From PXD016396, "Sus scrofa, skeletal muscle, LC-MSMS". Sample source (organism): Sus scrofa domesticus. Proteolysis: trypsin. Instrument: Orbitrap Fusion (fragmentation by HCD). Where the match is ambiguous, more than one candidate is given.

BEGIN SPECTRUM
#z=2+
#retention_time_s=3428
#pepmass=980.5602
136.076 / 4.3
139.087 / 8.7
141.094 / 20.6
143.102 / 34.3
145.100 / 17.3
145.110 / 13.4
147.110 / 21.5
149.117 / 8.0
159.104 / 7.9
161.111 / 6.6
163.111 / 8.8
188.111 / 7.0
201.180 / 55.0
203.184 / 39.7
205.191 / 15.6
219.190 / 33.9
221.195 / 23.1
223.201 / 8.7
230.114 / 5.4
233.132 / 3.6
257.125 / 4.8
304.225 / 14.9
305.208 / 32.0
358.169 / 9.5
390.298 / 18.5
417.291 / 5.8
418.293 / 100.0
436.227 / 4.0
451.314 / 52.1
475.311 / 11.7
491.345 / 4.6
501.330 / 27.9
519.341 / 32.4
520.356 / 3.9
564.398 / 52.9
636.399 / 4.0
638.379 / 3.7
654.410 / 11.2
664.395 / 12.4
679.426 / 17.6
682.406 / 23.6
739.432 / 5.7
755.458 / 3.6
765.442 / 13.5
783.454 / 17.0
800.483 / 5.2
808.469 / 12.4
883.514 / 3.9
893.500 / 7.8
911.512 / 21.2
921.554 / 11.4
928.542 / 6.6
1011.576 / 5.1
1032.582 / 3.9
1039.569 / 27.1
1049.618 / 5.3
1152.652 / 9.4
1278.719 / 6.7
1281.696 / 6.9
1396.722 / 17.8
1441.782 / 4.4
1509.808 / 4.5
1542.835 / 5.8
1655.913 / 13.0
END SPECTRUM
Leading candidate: [iTRAQ8plex]-LTYTQQLEDLK[iTRAQ8plex]
Reliability: very strong
Next best: none found
Modifications: an iTRAQ 8-plex tag on the N-terminus and an iTRAQ 8-plex tag on K11
Molecular formula: C74[13C]14H146N20[15N]2O27
Theoretical neutral mass: 1959.1138 Da
Error: -4.1 ppm
Cleavages seen: 10 of 10
Residues whose order the peaks leave open: none
Peak assignments: 418.293 b1 | 564.398 y2 | 451.314 y1 | 519.341 b2 | 501.330 b2-H2O | 1039.569 b6 | 682.406 b3 | 911.512 b5 | 390.298 a1 | 1396.722 b9 | 679.426 y3 | 783.454 b4 | 765.442 b4-H2O | 664.395 b3-H2O | 808.469 y4 | 921.554 y5 | 654.410 a3 | 358.169 int TQQ | 1152.652 b7 | 893.500 b5-H2O | 1281.696 b8 | 1278.719 y8 | 1542.835 y10 | 230.114 int TQ | 1049.618 y6 | 1011.576 a6 | 257.125 int QQ | 491.345 a2 | 1509.808 b10 | 1441.782 y9 | 136.076 immonium Y | 883.514 a5 | 1032.582 y6-NH3 | 755.458 a4